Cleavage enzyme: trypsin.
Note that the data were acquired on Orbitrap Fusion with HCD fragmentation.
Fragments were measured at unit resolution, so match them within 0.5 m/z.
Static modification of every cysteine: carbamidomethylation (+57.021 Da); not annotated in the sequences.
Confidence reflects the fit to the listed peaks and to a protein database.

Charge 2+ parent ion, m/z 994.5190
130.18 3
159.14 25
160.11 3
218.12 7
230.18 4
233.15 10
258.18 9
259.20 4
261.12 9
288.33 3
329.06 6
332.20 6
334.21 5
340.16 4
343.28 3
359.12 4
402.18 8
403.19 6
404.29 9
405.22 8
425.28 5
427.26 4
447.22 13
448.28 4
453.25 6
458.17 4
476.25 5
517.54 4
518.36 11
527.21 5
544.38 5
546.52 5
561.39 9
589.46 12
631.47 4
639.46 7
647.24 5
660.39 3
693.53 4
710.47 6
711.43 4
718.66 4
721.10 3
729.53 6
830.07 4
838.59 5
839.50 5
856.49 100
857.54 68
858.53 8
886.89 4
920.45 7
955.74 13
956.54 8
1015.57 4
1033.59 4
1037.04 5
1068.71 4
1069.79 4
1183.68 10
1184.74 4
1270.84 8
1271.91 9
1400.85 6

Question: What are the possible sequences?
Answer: LFWAAESDLVPGANLWAK
Assignment confidence: 99%
Next best: none in contention

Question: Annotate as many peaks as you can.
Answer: 856.49: y8, 857.54: y8 isotope, 159.14: imm(W), 955.74: y9, 447.22: b3, 589.46: b5, 518.36: b4, 233.15: a2, 1183.68: y11, 404.29: y3, 561.39: a5, 261.12: b2, 1270.84: y12, 956.54: y9 isotope, 920.45: b8, 218.12: y2, 839.50: y8-NH3, 838.59: y8-H2O, 517.54: y4, 631.47: y5, 1184.74: y11 isotope, 1015.57: b9-H2O, 448.28: b3 isotope, 1068.71: y10, 1033.59: b9, 130.18: y1-NH3

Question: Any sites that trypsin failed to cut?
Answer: Missed cleavages: none.

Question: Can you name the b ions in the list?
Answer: b2, b3, b4, b5, b8 and b9.

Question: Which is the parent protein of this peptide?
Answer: Sulfate adenylyltransferase subunit 1 (cysN, A9W4X1), residues 337 to 354.